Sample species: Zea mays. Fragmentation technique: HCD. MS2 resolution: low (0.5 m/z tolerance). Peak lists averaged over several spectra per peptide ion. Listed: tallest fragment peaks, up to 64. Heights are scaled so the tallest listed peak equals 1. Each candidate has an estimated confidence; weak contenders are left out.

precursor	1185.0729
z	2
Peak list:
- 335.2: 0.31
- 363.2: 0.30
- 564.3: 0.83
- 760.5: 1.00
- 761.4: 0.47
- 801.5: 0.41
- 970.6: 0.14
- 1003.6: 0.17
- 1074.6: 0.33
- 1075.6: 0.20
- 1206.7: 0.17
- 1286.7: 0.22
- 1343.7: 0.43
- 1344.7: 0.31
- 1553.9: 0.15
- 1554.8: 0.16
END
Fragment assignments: 801.5 y7 | 1003.6 y9 | 1074.6 y10 | 1286.7 y12 | 1343.7 y13 | 1553.9 y15 | 1075.6 y10 isotope | 1344.7 y13 isotope | 1554.8 y15 isotope
Matches:
#1 AAAAAS[Phospho]PPVPLGPDASDLLDGDLR, 90%
Mods: phosphorylation on S6; Chemical formula: C99H162N27O38P